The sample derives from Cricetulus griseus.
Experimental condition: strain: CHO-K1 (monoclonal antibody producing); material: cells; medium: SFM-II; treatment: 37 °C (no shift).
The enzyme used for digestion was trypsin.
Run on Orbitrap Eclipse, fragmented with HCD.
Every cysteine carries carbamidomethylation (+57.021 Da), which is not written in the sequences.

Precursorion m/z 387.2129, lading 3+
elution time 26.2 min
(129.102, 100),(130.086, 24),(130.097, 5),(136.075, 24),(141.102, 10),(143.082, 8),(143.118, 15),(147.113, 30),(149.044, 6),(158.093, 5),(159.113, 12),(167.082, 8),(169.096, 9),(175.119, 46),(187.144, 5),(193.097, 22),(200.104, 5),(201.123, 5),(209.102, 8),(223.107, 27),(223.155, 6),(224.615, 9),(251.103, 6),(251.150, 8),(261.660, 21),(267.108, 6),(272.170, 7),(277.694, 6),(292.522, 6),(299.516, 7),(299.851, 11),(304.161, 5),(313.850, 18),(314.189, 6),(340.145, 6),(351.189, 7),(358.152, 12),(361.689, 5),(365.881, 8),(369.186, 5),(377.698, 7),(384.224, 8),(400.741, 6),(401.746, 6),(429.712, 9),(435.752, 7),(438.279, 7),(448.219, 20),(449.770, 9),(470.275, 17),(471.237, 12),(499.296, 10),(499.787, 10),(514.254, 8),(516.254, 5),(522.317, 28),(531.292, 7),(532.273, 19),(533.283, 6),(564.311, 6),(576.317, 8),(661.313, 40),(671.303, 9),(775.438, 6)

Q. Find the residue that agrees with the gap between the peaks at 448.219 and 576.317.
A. Gap 128.098: lysine (K), residue mass 128.095.

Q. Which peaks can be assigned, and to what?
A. y1-H2O (129.102); y1-NH3 (130.086); imm Y (136.075); y1 (147.113); a2 (193.097); y4²⁺ (224.615); y8³⁺ (313.850); b3 (358.152); precursor-CH4SO³⁺ (365.881); y4-CH4SO (384.224); y7²⁺ (401.746); y8-CH4SO²⁺ (438.279); y4 (448.219); y8²⁺ (470.275); b4 (471.237); y5 (576.317)

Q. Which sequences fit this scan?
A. GYHLLKPM(+15.99)GK - 0.99